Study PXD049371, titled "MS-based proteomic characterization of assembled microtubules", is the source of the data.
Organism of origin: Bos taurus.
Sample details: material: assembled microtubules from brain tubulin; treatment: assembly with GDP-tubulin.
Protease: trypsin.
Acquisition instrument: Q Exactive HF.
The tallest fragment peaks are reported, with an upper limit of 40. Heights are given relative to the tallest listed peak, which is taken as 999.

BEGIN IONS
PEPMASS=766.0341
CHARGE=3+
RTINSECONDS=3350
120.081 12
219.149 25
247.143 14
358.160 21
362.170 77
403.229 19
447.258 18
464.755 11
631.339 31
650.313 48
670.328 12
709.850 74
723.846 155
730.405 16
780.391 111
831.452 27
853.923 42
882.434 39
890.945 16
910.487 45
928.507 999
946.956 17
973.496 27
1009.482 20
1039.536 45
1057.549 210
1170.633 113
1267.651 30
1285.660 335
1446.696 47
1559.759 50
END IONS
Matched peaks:
723.846  b13++
780.391  b14++
1559.759  b14
650.313  b12++
1446.696  b13
853.923  b15++
882.434  b16++
973.496  b9
1009.482  b19-H2O++
120.081  imm(F)
670.328  b7
Candidate peptides:
1. SGAFGHLFRPDNFIFGQSGAGN (90%)
Modified residues: none | Theoretical neutral mass: 2295.0821 Da | Precursor mass error: -0.7 ppm | Explained intensity: 21% | Bonds covered: 7 of 21 | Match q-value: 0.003 | Protein match: Tubulin beta-3 chain (TUBB3, Q2T9S0) | Taxon: Bos taurus | Observed mass: 2295.080 Da | Specificity: one end was not made by the enzyme | Residues the ladder does not order: S1-L7, F8-R9, P10-N12, Q17-N22